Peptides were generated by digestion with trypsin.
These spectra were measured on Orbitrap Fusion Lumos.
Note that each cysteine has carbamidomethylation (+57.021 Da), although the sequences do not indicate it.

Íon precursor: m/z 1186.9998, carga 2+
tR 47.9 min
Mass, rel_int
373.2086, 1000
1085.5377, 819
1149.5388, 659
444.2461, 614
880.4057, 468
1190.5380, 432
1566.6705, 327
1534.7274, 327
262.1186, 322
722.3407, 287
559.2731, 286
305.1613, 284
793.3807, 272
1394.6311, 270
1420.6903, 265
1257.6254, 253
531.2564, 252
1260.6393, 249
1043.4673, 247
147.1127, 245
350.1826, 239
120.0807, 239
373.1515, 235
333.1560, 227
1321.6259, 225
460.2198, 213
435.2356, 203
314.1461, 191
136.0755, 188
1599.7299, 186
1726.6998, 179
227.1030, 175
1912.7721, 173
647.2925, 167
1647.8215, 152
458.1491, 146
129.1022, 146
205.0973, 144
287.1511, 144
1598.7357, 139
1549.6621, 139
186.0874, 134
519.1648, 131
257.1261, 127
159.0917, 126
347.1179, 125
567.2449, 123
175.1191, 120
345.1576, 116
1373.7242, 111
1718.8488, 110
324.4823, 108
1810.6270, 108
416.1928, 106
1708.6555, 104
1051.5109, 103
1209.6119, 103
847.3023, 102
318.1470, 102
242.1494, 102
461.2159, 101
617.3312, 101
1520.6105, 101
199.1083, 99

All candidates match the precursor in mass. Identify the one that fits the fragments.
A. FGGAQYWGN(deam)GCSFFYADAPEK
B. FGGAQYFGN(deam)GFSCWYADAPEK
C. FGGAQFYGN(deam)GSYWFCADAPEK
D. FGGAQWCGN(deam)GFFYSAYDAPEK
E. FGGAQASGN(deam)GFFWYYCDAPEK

Option: D; peptide: FGGAQWCGN(deam)GFFYSAYDAPEK.

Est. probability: 0.98
Ion assignments:
y3: 373.2086
y4: 444.2461
y8: 880.4057
y10: 1190.5380
y14: 1566.6705
b3: 262.1186
y6: 722.3407
y5: 559.2731
a4: 305.1613
y7: 793.3807
y12: 1394.6311
y9: 1043.4673
y1: 147.1127
imm F: 120.0807
b4: 333.1560
internal GGAQ: 314.1461
imm Y: 136.0755
y15: 1726.6998
internal PE: 227.1030
y16: 1912.7721
b6: 647.2925
y1-H2O: 129.1022
b2: 205.0973
y14-NH3: 1549.6621
internal GGA: 186.0874
internal WCGN(deam): 519.1648
internal GAQ: 257.1261
imm W: 159.0917
internal WC: 347.1179
b5: 461.2159
internal PE-CO: 199.1083